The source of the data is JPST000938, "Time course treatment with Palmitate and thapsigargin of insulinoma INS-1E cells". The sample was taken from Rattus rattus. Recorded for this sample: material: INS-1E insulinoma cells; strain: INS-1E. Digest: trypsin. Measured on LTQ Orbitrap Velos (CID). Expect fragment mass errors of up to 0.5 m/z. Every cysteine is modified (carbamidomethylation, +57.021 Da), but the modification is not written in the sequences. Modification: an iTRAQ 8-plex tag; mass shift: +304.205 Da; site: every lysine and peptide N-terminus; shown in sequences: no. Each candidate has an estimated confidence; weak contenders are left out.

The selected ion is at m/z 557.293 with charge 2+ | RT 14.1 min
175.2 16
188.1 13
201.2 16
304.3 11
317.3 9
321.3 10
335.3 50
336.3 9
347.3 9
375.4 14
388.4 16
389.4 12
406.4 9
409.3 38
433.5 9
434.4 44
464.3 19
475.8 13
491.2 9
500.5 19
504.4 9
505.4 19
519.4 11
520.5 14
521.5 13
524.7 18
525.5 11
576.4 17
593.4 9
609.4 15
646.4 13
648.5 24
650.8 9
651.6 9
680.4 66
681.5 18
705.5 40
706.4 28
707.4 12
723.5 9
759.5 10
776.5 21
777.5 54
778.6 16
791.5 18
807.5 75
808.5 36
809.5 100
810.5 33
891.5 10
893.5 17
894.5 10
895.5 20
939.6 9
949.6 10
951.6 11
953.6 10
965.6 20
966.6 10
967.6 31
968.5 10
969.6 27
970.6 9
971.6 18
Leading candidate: EAAEAYR (confident, 98%)
Chemical formula: C41[13C]7H76N13[15N]O16
Theoretical neutral mass: 1112.5769 Da
Intensity explained: 24%
Backbone bonds with an ion: 6 of 6
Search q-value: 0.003
Precursor neutral mass: 1112.571 Da
Order not fixed by the main ion series: none
Fragment assignments:
175.2 16 y_1
188.1 13 ?
201.2 16 ?
304.3 11 ?
317.3 9 ?
321.3 10 ?
335.3 50 ?
336.3 9 ?
347.3 9 ?
375.4 14 ?
388.4 16 ?
389.4 12 ?
406.4 9 a_1
409.3 38 y_3
433.5 9 ?
434.4 44 b_1
464.3 19 ?
475.8 13 ?
491.2 9 ?
500.5 19 ?
504.4 9 ?
505.4 19 b_2
519.4 11 ?
520.5 14 ?
521.5 13 ?
524.7 18 ?
525.5 11 ?
576.4 17 b_3
593.4 9 ?
609.4 15 y_5
646.4 13 ?
648.5 24 ?
650.8 9 ?
651.6 9 ?
680.4 66 y_6
681.5 18 y_6 M+1
705.5 40 b_4
706.4 28 ?
707.4 12 ?
723.5 9 ?
759.5 10 ?
776.5 21 b_5
777.5 54 ?
778.6 16 ?
791.5 18 ?
807.5 75 ?
808.5 36 ?
809.5 100 ?
810.5 33 ?
891.5 10 ?
893.5 17 ?
894.5 10 ?
895.5 20 ?
939.6 9 b_6
949.6 10 ?
951.6 11 ?
953.6 10 ?
965.6 20 ?
966.6 10 ?
967.6 31 ?
968.5 10 ?
969.6 27 ?
970.6 9 ?
971.6 18 ?